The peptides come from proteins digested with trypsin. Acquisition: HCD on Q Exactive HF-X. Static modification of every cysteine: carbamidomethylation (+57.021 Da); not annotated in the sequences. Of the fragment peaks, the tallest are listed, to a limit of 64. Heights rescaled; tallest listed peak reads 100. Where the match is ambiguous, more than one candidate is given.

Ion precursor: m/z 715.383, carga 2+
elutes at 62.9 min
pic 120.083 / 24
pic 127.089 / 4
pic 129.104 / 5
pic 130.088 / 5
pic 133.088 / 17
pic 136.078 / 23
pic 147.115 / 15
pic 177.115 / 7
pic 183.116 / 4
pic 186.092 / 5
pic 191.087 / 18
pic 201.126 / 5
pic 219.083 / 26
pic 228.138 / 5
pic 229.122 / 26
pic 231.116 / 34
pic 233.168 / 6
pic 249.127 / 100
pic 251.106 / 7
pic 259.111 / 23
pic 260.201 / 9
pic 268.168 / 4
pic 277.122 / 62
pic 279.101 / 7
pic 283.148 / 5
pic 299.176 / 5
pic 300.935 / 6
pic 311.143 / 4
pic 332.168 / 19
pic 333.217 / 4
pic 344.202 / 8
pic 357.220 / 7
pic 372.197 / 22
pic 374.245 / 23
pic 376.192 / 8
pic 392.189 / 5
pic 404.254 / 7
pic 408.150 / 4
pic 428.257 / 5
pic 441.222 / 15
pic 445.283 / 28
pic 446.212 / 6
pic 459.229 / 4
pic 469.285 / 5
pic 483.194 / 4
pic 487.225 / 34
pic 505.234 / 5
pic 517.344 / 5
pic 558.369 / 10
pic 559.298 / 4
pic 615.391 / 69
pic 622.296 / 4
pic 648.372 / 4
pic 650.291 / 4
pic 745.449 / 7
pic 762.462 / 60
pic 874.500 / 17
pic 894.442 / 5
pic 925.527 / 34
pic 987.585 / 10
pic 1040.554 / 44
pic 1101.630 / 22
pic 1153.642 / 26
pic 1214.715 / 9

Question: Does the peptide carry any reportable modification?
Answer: The answer is no.

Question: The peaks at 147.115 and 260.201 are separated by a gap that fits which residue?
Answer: Delta = 113.086; match: leucine or isoleucine (L/I) (residue mass 113.084).

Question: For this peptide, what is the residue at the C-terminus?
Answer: K (lysine).

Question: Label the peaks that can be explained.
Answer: imm. F (120.08), y1-H2O (129.10), y1-NH3 (130.09), imm. Y (136.08), y1 (147.12), internal LD-CO (201.13), internal NL (228.14), internal LD (229.12), a2 (249.13), internal DY-CO (251.11), b2-H2O (259.11), y2 (260.20), b2 (277.12), internal DY (279.10), internal YF-CO (283.15), internal LAN (299.18), internal YF (311.14), y3-NH3 (357.22), b3-H2O (372.20), y3 (374.25), internal FLD (376.19), internal LDY (392.19), y4-NH3 (428.26), y4 (445.28), internal DYFG (483.19), b4-H2O (487.23), b4 (505.23), y5 (558.37), y6 (615.39), b5-H2O (650.29), y7 (762.46), y8 (925.53), y9 (1040.55), y10 (1153.64)

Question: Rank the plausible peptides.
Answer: EFLDYFGLANLK (99%)

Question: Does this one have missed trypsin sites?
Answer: Missed sites: 0.

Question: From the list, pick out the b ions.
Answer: b2 and b4.

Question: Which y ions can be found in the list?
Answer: y1, y2, y3, y4, y5, y6, y7, y8, y9 and y10.